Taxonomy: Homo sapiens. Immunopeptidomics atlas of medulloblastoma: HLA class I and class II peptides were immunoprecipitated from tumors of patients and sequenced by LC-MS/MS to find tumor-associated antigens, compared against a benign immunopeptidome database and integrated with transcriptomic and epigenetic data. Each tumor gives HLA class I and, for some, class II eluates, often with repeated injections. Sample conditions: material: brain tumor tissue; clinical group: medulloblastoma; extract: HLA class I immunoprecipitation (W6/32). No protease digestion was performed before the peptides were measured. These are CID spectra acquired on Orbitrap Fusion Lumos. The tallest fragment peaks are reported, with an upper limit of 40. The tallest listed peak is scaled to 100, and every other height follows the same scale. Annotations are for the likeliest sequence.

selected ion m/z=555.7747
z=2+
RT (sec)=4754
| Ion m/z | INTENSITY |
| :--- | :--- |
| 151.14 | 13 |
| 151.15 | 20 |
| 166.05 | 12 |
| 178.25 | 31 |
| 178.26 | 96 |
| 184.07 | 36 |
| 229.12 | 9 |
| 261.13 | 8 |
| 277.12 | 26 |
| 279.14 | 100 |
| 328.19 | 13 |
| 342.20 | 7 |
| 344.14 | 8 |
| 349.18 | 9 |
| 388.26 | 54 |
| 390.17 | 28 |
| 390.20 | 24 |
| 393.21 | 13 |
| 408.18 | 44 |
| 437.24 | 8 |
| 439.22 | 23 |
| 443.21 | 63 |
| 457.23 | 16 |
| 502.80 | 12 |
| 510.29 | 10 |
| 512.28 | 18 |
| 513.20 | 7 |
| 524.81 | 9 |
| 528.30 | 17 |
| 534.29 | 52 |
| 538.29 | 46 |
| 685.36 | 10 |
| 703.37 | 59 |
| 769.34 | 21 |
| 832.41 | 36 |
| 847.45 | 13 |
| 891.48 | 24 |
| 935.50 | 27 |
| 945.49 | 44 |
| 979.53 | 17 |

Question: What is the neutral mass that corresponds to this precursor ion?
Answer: 1109.535 Da, the result of (m/z minus 1.00728) times 2.

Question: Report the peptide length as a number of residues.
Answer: 9 amino acid residues.

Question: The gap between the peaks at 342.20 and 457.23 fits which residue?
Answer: The step is 115.03; aspartate (D) has residue mass 115.03 and matches it.

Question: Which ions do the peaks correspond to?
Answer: y1 (166.05); b2 (229.12); internal-FE (277.12); y2 (279.14); internal-VID (328.19); b3 (342.20); y3-H2O (390.17); internal-FEI (390.20); y3 (408.18); b4-H2O (439.22); b4 (457.23); b5-H2O (538.29); b6-H2O (685.36); b6 (703.37); y6 (769.34); b7 (832.41); b8 (945.49)

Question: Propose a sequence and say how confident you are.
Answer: EVIDVFEIM[Oxidation] (99%)

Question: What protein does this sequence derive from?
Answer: Mitochondrial ribonuclease P catalytic subunit (PRORP, O15091), residues 193 to 201.